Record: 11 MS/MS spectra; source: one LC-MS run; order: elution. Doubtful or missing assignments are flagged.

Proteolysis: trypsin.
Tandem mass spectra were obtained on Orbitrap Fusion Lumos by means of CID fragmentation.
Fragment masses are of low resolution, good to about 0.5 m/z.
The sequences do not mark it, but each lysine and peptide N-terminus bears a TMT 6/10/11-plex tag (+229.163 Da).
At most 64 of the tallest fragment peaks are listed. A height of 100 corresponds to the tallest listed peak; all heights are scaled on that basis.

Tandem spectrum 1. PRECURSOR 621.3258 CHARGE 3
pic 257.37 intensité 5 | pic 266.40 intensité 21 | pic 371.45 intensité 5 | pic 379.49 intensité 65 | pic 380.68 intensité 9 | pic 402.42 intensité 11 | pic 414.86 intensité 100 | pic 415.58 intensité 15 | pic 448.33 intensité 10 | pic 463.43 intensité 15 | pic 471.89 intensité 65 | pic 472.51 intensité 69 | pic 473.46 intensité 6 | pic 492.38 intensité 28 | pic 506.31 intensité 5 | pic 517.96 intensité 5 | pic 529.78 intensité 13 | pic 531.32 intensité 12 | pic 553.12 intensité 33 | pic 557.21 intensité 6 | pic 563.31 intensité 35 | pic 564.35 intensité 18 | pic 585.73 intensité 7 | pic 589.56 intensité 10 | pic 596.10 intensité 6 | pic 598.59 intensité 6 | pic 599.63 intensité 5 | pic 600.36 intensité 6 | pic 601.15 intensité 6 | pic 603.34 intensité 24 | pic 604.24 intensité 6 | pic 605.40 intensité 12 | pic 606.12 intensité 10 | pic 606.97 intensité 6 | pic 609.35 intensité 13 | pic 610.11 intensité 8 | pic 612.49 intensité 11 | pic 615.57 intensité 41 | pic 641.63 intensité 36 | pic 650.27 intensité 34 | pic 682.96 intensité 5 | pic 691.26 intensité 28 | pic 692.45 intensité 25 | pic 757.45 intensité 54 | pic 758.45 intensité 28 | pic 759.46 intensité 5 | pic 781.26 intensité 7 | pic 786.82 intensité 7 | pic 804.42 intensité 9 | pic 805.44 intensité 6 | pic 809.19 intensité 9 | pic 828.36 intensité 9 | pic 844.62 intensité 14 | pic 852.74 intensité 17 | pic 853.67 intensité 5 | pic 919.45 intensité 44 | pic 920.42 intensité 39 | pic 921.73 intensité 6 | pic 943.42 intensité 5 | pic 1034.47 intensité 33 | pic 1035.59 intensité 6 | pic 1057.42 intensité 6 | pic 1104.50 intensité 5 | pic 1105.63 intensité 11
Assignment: unknown

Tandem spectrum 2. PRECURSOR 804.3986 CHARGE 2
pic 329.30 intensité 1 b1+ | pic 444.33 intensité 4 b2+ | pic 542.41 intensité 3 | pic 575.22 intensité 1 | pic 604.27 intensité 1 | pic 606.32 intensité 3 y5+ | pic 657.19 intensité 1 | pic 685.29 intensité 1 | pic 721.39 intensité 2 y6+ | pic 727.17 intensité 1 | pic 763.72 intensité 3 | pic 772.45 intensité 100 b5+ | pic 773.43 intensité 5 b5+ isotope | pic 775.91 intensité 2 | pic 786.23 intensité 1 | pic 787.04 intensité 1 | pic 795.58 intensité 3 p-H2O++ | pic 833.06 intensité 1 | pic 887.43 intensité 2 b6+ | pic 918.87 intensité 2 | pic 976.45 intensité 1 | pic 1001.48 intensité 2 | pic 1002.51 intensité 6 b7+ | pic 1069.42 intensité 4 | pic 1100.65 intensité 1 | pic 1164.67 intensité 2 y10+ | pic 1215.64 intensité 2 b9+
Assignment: VDQLSN[+0.9840]DVNAM[+15.9949]R (0.55) / VDQ[+0.9840]LSNDVNAM[+15.9949]R (0.30)
The site of the modification is ambiguous.

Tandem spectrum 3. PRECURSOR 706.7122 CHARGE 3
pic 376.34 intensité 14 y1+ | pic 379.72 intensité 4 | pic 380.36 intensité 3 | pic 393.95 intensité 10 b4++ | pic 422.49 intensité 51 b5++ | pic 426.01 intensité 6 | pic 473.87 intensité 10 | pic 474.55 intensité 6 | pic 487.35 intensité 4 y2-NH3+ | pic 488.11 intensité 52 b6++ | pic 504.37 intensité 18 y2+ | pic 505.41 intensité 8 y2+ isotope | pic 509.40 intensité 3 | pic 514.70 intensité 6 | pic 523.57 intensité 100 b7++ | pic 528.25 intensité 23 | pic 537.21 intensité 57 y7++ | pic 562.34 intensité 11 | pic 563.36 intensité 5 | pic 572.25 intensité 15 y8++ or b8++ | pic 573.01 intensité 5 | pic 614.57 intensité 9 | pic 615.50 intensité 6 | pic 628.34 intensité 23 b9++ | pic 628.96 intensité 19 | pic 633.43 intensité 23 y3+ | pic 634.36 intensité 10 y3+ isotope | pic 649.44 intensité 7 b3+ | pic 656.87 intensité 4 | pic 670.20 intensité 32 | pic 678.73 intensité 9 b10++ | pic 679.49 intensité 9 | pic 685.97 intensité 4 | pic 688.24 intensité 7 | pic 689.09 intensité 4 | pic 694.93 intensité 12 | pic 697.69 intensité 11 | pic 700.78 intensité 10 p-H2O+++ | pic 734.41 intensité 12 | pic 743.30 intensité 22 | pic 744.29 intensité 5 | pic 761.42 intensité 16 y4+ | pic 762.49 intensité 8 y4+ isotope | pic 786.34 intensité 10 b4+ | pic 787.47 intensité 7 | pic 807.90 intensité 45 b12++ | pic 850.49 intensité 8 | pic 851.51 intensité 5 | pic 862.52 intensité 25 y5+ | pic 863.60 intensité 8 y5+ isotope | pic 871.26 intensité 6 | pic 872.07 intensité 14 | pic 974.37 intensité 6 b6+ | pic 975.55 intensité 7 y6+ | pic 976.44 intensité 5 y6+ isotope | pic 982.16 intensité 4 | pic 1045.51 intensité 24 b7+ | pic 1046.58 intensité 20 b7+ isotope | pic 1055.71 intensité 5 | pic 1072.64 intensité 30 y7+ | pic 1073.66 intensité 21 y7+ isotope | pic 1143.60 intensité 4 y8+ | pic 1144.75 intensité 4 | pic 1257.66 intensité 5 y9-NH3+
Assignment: YQQHGMAPLTQEQK isolated at M+1 (0.75) / YQQHGMAPLTQ[+0.9840]EQK (0.05)

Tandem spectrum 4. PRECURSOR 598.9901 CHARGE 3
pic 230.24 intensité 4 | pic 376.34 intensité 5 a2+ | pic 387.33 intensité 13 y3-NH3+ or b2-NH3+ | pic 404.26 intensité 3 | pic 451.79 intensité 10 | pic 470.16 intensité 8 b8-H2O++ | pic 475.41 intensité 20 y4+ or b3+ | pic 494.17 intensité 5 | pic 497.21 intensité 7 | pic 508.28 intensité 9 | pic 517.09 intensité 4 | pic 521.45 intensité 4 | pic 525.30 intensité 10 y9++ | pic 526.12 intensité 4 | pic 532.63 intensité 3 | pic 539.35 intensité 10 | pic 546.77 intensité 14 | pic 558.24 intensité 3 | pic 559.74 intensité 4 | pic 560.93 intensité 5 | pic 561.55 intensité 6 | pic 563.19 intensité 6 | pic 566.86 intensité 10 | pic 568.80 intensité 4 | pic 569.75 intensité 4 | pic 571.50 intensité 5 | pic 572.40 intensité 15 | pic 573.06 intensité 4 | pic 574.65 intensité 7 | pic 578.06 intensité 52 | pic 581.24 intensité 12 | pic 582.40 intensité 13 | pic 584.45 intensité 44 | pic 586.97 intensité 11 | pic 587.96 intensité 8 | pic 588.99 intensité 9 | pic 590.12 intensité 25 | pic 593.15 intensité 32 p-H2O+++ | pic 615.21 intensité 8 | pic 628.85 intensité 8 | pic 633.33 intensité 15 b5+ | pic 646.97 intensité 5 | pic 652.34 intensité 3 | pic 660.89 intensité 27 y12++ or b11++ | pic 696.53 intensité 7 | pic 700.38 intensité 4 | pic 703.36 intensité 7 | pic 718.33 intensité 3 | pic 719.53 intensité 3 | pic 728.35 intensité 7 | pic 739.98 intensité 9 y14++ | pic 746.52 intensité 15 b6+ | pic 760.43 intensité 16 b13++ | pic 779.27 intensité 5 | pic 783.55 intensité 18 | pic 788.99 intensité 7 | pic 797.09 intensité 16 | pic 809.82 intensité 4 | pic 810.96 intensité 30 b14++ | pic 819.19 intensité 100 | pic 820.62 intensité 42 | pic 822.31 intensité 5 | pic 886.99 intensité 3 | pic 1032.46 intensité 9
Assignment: SSAASIPLNVEAQTR and a sodium ion in place of a proton (+21.982 Da), position not fixed by the fragments (0.40)

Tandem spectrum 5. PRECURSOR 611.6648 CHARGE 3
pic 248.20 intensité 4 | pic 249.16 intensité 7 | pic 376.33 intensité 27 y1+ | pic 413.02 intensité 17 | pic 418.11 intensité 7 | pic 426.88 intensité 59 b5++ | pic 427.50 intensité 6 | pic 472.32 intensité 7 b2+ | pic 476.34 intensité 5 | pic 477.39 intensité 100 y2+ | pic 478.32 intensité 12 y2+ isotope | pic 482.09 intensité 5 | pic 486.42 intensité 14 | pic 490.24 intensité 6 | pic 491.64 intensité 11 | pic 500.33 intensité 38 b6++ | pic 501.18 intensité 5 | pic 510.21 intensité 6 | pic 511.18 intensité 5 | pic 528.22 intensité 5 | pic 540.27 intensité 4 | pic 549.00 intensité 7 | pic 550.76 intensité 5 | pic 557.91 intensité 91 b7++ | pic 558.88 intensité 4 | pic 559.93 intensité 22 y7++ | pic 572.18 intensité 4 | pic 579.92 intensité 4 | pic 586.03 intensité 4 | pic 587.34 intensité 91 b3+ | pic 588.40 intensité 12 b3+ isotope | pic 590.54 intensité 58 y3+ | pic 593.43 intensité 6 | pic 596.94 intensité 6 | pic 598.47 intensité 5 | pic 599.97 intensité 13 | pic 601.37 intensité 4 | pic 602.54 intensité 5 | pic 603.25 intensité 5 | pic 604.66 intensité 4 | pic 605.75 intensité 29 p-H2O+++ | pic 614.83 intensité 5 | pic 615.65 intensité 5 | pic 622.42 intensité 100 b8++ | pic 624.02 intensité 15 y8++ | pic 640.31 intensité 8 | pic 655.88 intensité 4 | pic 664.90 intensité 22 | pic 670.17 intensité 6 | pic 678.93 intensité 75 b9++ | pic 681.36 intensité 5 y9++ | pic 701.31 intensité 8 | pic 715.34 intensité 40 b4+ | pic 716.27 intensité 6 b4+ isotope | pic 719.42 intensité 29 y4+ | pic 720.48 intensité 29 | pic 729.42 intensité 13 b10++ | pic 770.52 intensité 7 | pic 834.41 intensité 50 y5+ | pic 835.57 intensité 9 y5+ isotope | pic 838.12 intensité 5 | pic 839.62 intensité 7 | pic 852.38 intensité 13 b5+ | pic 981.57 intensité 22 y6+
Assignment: LEN[+0.9840]QHFDEITK (0.90) / LENQ[+0.9840]HFDEITK (0.05)
The site of the modification is ambiguous.

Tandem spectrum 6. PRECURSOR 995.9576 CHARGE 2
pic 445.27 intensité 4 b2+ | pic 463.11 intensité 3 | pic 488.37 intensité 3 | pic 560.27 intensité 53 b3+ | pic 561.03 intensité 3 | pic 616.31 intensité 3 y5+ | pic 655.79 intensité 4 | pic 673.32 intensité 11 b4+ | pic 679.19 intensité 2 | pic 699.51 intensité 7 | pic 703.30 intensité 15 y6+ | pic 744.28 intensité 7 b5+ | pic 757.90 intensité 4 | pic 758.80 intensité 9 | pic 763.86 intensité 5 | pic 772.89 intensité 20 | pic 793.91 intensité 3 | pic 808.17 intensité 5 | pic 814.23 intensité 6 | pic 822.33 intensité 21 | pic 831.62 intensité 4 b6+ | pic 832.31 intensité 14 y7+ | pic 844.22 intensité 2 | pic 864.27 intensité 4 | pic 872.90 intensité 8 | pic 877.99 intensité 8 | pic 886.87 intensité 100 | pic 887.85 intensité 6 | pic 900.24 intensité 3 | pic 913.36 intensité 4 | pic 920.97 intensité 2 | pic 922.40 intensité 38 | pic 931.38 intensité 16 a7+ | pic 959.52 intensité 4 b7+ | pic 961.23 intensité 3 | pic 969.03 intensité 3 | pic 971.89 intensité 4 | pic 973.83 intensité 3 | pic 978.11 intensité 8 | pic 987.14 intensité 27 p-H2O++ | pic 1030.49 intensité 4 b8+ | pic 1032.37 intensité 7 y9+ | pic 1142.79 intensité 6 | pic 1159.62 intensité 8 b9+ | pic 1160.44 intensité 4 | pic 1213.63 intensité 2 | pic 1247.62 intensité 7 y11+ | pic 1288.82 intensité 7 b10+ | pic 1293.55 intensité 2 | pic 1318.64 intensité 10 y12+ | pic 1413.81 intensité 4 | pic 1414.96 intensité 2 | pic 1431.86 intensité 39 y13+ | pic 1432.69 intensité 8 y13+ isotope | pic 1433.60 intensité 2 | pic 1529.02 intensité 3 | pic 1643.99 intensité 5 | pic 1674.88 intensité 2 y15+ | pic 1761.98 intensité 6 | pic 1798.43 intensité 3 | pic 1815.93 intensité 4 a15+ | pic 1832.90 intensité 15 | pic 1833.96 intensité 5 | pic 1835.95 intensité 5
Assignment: SQDLASQAEESFVEAE, carrying a sodium ion in place of a proton (+21.982 Da) at an undetermined site (0.90)

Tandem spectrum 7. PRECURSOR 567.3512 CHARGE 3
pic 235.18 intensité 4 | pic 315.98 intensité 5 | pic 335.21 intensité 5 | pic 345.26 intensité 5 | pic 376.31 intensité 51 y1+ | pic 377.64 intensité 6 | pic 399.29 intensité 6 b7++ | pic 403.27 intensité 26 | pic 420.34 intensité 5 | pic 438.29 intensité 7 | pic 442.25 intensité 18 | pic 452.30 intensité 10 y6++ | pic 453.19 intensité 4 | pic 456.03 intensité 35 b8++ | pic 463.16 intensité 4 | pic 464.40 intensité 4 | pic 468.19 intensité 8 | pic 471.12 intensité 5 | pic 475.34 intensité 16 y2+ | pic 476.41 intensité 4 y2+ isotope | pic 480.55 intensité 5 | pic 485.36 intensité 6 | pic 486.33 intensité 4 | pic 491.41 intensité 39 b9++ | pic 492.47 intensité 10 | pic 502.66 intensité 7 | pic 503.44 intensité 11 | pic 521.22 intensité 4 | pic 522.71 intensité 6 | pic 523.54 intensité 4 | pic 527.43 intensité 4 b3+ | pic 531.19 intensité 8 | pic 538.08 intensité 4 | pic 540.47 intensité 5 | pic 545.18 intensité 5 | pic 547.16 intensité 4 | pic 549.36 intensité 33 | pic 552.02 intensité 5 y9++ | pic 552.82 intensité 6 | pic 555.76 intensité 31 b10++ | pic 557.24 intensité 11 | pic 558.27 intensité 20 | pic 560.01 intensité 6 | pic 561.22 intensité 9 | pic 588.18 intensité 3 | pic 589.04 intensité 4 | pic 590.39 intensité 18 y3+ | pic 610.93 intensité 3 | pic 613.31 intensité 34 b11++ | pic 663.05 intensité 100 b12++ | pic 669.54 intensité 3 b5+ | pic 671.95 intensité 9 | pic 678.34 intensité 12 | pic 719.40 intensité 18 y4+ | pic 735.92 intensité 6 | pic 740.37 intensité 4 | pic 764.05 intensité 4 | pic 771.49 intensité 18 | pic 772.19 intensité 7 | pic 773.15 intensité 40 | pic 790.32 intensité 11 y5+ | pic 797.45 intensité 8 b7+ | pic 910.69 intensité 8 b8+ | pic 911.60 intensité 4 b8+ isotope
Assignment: AILAAAGIAEN[+0.9840]VK (0.99)

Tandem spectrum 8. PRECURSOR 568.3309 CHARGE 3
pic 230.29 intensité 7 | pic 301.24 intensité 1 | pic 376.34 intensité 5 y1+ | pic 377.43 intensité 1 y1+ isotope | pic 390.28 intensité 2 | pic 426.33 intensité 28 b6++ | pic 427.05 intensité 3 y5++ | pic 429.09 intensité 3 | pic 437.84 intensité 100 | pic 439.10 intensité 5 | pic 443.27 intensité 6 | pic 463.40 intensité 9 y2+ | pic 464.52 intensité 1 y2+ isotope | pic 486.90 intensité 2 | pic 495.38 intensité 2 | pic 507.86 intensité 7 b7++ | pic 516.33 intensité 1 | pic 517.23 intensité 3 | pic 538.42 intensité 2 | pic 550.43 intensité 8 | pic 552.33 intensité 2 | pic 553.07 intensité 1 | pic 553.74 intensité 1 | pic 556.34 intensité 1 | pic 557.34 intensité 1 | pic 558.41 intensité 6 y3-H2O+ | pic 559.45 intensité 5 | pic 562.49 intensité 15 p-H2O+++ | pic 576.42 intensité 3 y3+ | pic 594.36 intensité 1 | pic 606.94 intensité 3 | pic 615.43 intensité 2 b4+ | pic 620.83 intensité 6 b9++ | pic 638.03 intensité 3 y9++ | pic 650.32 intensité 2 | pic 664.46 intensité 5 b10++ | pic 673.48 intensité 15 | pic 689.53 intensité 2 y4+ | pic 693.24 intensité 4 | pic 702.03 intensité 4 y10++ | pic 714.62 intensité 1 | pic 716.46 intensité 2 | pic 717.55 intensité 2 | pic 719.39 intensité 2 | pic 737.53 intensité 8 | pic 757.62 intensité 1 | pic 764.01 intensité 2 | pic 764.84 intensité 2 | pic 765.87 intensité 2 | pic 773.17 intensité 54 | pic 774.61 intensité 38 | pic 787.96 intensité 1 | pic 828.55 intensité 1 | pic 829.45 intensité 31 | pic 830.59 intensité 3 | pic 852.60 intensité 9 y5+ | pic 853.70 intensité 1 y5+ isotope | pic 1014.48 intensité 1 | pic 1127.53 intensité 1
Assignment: AQSVVDYLISK + a sodium ion in place of a proton (+21.982 Da) (site open) (0.40)

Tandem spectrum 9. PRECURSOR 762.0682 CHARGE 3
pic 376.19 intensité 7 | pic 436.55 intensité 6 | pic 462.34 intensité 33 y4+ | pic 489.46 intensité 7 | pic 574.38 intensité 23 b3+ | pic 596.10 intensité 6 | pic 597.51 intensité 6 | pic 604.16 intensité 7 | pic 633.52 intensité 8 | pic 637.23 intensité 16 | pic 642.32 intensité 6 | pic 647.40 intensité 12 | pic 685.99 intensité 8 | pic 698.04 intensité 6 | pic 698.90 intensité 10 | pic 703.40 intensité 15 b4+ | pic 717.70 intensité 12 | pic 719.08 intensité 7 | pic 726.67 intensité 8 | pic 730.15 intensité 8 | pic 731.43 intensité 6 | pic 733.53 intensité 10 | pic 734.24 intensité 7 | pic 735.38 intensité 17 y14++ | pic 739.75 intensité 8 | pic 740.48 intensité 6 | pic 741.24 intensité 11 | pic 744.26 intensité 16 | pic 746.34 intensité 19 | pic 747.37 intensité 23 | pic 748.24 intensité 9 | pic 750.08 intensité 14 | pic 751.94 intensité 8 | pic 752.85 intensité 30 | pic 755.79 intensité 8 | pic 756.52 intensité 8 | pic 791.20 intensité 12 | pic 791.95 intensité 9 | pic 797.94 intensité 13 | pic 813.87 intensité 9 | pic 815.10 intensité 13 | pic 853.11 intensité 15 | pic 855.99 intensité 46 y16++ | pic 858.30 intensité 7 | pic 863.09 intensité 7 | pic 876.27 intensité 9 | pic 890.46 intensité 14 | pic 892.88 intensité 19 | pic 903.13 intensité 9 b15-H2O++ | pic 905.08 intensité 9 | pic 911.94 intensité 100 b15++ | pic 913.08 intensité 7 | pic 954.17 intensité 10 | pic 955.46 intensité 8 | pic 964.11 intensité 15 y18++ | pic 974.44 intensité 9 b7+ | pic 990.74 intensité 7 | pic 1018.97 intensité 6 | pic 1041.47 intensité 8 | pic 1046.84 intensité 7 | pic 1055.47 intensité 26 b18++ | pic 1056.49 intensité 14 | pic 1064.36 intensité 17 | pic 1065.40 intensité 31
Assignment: QTDELTGLSSLVVLDSAER with a sodium ion in place of a proton (+21.982 Da) (unlocalised) (0.35)

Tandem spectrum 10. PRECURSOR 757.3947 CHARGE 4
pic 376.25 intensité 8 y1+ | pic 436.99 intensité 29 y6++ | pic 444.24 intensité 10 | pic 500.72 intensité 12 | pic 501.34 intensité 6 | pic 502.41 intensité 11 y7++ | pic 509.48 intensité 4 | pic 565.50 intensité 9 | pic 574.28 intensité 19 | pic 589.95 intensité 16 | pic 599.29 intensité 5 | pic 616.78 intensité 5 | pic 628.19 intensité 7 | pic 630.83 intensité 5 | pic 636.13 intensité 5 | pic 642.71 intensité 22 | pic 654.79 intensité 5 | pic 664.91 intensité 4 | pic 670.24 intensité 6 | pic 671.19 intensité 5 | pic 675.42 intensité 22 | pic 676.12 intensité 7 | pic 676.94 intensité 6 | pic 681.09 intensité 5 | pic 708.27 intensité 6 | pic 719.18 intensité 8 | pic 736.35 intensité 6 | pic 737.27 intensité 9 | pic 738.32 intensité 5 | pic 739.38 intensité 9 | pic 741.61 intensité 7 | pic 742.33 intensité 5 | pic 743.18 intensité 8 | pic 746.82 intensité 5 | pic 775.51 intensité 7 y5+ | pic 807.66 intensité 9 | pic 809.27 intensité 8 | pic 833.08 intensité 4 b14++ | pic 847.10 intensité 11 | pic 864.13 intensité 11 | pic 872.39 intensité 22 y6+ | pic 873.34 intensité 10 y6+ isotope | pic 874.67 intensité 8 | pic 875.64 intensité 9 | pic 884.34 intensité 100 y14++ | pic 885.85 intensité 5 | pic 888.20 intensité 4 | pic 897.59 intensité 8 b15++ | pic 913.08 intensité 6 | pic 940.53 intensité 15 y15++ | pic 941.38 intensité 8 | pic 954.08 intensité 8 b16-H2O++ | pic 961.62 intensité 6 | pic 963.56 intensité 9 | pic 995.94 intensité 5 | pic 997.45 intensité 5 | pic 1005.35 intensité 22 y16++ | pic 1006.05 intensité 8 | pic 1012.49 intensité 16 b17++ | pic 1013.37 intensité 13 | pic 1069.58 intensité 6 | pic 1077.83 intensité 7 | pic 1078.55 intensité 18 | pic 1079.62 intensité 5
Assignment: TTDVTGTIELPEGVEMVMPGDNIK, carrying a sodium ion in place of a proton (+21.982 Da) at an undetermined site (0.40)

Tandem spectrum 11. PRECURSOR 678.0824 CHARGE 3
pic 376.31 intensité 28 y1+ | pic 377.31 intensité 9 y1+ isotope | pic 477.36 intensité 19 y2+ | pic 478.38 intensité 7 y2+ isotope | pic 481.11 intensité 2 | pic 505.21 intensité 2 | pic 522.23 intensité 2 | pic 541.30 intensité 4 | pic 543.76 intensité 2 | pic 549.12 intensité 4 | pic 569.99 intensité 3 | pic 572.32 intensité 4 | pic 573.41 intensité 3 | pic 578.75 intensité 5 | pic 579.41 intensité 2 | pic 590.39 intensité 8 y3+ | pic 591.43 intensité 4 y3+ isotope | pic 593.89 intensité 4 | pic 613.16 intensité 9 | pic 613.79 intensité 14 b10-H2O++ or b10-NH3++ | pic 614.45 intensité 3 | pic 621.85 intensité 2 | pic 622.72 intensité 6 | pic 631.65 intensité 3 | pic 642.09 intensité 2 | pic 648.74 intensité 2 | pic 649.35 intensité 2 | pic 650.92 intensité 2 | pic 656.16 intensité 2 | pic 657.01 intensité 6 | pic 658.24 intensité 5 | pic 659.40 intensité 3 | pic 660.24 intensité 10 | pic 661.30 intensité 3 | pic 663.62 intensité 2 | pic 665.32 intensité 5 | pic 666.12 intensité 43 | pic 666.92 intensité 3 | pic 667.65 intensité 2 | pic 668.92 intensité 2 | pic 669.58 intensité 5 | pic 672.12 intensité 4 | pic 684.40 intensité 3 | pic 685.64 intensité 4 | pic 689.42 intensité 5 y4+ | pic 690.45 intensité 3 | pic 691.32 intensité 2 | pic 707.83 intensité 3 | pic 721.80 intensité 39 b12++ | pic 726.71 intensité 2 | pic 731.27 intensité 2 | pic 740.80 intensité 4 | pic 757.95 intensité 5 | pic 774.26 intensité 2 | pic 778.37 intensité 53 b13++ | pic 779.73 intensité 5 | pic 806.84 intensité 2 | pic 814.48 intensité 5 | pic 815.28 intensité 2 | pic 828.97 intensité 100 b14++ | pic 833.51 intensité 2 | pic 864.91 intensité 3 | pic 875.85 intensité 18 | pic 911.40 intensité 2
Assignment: AFNEALPLTGVVLTK isolated at M+1 (0.80)